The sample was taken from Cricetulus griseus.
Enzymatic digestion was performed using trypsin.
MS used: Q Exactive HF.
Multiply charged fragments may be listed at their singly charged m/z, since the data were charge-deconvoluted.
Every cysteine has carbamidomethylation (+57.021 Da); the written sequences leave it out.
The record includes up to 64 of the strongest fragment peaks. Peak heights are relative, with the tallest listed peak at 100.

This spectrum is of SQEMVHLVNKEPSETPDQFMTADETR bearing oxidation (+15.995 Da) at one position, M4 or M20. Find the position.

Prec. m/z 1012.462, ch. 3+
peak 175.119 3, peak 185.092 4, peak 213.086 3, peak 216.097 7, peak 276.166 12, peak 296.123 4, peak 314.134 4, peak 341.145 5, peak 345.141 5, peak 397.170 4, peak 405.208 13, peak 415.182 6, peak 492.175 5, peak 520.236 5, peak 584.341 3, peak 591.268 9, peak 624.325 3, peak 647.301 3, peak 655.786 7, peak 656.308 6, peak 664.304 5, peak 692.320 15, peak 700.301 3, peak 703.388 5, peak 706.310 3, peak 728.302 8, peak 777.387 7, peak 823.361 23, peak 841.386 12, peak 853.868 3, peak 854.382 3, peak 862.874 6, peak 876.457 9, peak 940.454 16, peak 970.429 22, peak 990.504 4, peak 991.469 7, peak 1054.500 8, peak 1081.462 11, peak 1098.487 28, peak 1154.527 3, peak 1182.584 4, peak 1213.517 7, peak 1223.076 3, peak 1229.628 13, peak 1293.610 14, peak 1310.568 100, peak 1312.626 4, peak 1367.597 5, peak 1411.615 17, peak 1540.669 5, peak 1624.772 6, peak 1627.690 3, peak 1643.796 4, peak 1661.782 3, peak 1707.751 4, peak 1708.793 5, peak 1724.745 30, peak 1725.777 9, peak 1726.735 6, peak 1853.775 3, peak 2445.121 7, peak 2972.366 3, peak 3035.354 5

M4 bears the modification, and the peptide is SQEM[+15.9949]VHLVNKEPSETPDQFMTADETR. Putting the modification on M4 matches y9 at 1098.487, y11 at 1310.568 and y15 at 1724.745; putting it on M20 does not.

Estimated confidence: 0.99
Ion assignments:
m/z 175.119: y1
m/z 185.092: internal-PS
m/z 213.086: internal-PD
m/z 216.097: b2
m/z 276.166: y2
m/z 296.123: internal-EPS-H2O
m/z 314.134: internal-EPS
m/z 341.145: internal-PDQ
m/z 345.141: b3
m/z 405.208: y3
m/z 415.182: internal-PSET
m/z 492.175: b4
m/z 520.236: y4
m/z 591.268: y5
m/z 655.786: y11++
m/z 664.304: b6-CH4SO
m/z 692.320: y6
m/z 706.310: y12++
m/z 728.302: b6
m/z 777.387: b7-CH4SO
m/z 823.361: y7
m/z 841.386: b7
m/z 853.868: y15-H2O++
m/z 862.874: y15++
m/z 876.457: b8-CH4SO
m/z 940.454: b8
m/z 970.429: y8
m/z 990.504: b9-CH4SO
m/z 1054.500: b9
m/z 1081.462: y9-NH3
m/z 1098.487: y9
m/z 1182.584: b10
m/z 1213.517: y10
m/z 1310.568: y11
m/z 1411.615: y12
m/z 1540.669: y13
m/z 1624.772: b14
m/z 1627.690: y14
m/z 1708.793: b15-NH3
m/z 1724.745: y15
m/z 1853.775: y16
m/z 2445.121: b21
m/z 3035.354: parent